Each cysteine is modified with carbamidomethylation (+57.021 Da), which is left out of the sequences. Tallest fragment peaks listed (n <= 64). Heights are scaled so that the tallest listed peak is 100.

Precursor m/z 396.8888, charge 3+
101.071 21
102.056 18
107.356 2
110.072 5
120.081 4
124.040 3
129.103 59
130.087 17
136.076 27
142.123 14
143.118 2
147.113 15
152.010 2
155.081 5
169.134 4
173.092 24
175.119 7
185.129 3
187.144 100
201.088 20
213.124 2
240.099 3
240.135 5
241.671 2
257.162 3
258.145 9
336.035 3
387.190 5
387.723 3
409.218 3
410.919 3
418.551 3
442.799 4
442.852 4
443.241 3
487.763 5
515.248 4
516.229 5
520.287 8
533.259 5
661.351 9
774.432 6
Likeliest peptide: TIAELKQEEK (confidence 99%)
Formula: C51H89N13O19
Theoretical neutral mass: 1187.6398 Da
Precursor mass error: +4.0 ppm
Backbone bonds with an ion: 5 of 9
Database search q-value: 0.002
Protein: Flagellar protein FliL (HMPREF9195_01567, A0AA87NLV5)
Residues: 142-151
Annotated peaks:
101.07	immonium Q
102.06	immonium E
129.10	y1-H2O
130.09	y1-NH3
147.11	y1
173.09	int AE-CO
185.13	int IA
187.14	a2
201.09	int AE
257.16	int KQ
258.15	y2-H2O
387.19	y3-H2O
387.72	y6(2+)
443.24	y7-H2O(2+)
487.76	y8(2+)
515.25	y4-H2O
516.23	y4-NH3
533.26	y4
661.35	y5
774.43	y6

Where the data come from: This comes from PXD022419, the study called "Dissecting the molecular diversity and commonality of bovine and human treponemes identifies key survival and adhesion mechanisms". Conditions of this sample: material: cell pellet. Digestion was done with trypsin. Which instrument? Q Exactive.